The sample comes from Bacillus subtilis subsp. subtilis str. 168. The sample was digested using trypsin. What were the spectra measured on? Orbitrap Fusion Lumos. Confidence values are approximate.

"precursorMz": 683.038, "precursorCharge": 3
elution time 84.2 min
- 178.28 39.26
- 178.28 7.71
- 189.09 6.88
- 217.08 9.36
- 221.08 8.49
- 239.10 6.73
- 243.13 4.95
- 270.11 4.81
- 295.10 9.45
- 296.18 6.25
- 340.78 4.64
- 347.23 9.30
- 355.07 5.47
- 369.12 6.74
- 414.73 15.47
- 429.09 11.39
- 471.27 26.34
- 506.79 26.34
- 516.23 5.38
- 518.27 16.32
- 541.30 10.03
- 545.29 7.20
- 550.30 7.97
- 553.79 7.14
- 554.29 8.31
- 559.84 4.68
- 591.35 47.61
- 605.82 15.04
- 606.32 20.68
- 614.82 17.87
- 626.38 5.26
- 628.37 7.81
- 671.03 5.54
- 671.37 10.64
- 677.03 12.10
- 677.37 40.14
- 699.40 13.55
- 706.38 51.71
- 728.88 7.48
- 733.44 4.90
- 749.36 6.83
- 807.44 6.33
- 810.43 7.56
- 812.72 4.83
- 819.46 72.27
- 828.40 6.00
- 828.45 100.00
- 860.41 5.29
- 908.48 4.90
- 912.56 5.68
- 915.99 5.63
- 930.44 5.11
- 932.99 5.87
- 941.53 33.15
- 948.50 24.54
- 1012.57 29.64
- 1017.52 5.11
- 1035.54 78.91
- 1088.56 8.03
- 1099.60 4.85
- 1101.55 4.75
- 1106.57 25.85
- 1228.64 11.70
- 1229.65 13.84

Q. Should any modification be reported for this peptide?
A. Modifications to report: none.

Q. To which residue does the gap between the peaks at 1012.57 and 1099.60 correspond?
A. Delta = 87.03; match: serine (S) (residue mass 87.03).

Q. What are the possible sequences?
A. {"KLEGSLAEIASEIDPFSIK": "very strong"}

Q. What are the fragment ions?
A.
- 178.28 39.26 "n/a"
- 178.28 7.71 "n/a"
- 189.09 6.88 "int(SE-28)"
- 217.08 9.36 "int(SE)"
- 221.08 8.49 "n/a"
- 239.10 6.73 "n/a"
- 243.13 4.95 "int(LE)"
- 270.11 4.81 "n/a"
- 295.10 9.45 "n/a"
- 296.18 6.25 "y5^2"
- 340.78 4.64 "n/a"
- 347.23 9.30 "y3"
- 355.07 5.47 "n/a"
- 369.12 6.74 "n/a"
- 414.73 15.47 "b8^2"
- 429.09 11.39 "n/a"
- 471.27 26.34 "b9^2"
- 506.79 26.34 "b10^2"
- 516.23 5.38 "n/a"
- 518.27 16.32 "y9^2"
- 541.30 10.03 "b11-18^2"
- 545.29 7.20 "n/a"
- 550.30 7.97 "b11^2"
- 553.79 7.14 "y10^2"
- 554.29 8.31 "y10^2 iso1"
- 559.84 4.68 "n/a"
- 591.35 47.61 "y5"
- 605.82 15.04 "b12-18^2"
- 606.32 20.68 "b12-18^2 iso1"
- 614.82 17.87 "b12^2"
- 626.38 5.26 "n/a"
- 628.37 7.81 "b6"
- 671.03 5.54 "n/a"
- 671.37 10.64 "b13^2"
- 677.03 12.10 "parent-18^3"
- 677.37 40.14 "parent-17^3"
- 699.40 13.55 "b7"
- 706.38 51.71 "y6"
- 728.88 7.48 "b14^2"
- 733.44 4.90 "n/a"
- 749.36 6.83 "n/a"
- 807.44 6.33 "n/a"
- 810.43 7.56 "y15^2"
- 812.72 4.83 "n/a"
- 819.46 72.27 "y7"
- 828.40 6.00 "n/a"
- 828.45 100.00 "b8"
- 860.41 5.29 "n/a"
- 908.48 4.90 "n/a"
- 912.56 5.68 "n/a"
- 915.99 5.63 "n/a"
- 930.44 5.11 "n/a"
- 932.99 5.87 "n/a"
- 941.53 33.15 "b9"
- 948.50 24.54 "y8"
- 1012.57 29.64 "b10"
- 1017.52 5.11 "y9-18"
- 1035.54 78.91 "y9"
- 1088.56 8.03 "y10-18"
- 1099.60 4.85 "b11"
- 1101.55 4.75 "n/a"
- 1106.57 25.85 "y10"
- 1228.64 11.70 "b12"
- 1229.65 13.84 "b12 iso1"

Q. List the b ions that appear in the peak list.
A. b6, b7, b8, b9, b10, b11, b12, b13 and b14.

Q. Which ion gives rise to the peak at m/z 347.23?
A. Identity of m/z 347.23: y3 - the last 3 residues (SIK), charge 1+.

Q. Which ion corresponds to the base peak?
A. The m/z 828.45 peak is b8, meaning the first 8 residues (KLEGSLAE), charge 1+.